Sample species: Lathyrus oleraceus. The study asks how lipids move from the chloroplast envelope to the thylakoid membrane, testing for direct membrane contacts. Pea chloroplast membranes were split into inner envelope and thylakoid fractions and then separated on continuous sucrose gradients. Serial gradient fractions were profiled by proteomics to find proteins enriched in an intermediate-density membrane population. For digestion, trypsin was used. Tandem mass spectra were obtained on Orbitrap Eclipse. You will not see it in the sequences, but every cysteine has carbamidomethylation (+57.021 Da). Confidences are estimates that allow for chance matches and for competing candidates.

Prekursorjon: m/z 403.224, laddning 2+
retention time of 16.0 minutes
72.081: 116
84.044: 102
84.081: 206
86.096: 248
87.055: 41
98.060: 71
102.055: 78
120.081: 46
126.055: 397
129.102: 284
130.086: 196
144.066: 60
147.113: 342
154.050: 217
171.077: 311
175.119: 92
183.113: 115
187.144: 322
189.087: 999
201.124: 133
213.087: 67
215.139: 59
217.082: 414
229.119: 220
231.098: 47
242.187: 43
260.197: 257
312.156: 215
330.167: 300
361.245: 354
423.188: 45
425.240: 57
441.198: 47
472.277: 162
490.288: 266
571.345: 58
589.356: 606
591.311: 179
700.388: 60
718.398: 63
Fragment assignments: y1+ (175.12), y5+ (591.31), b2+ (215.14), a2+ (187.14), Imm-V (72.08), Imm-E-H2O (84.04), Imm-L/I (86.10), Imm-E (102.06)
Suggested sequence: TLSETVR
Probability: 65%
Observed mass: 804.433 Da